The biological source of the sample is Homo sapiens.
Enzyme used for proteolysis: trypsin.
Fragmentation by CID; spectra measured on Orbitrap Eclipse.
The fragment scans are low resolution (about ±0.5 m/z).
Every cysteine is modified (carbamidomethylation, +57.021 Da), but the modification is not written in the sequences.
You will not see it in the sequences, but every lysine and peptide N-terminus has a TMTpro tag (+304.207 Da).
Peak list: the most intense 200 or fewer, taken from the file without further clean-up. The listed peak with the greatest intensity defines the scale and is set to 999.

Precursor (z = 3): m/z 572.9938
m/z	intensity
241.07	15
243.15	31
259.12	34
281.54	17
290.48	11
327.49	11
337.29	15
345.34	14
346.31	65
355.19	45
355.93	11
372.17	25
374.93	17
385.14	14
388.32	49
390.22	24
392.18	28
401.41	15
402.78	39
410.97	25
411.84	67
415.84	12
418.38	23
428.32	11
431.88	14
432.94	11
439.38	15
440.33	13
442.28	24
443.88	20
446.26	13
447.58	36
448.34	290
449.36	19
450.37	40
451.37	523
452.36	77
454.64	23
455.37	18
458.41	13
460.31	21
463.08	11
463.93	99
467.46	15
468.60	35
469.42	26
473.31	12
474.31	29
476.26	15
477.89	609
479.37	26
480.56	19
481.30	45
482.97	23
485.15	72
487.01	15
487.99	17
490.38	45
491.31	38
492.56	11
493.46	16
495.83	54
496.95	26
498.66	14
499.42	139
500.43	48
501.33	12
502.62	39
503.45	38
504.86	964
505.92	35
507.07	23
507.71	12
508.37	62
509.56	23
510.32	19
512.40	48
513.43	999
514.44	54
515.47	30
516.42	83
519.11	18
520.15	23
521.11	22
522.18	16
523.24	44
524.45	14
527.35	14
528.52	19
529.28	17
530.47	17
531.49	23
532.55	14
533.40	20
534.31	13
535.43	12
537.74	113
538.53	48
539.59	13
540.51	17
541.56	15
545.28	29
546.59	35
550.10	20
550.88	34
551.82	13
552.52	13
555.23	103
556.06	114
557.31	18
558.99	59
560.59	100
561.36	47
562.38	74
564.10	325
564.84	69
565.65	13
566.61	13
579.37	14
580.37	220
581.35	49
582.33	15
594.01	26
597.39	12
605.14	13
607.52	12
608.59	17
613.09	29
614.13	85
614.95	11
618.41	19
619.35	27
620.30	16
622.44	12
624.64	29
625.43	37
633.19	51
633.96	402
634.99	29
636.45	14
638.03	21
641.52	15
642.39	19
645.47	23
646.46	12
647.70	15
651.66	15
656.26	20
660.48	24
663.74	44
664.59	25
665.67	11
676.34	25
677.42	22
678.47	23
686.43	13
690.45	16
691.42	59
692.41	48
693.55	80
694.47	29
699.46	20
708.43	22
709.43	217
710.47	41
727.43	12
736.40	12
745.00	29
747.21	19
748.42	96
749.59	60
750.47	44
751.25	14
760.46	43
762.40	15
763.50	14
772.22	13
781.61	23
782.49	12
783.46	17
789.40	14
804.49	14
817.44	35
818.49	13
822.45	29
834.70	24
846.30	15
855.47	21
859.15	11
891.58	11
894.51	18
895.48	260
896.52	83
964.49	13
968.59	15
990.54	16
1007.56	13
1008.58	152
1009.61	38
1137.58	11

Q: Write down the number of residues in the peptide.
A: 9 residues.

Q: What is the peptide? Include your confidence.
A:
* SLNEFLEEK (confident)

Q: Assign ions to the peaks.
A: 451.37 y1 +K, 580.37 y2 +E, 709.43 y3 +E, 822.45 y4 +L, 392.18 b1 +S, 619.35 b3 +LN, 748.42 b4 +E, 895.48 b5 +F, 448.34 b5²⁺, 1008.58 b6 +L, 504.86 b6²⁺, 633.96 b8²⁺ +EE, 562.38 y2-H2O, 691.42 y3-H2O, 560.59 b7-H2O²⁺, 452.36 y1 M+1, 581.35 y2 M+1, 710.47 y3 M+1, 749.59 b4 M+1, 896.52 b5 M+1, 1009.61 b6 M+1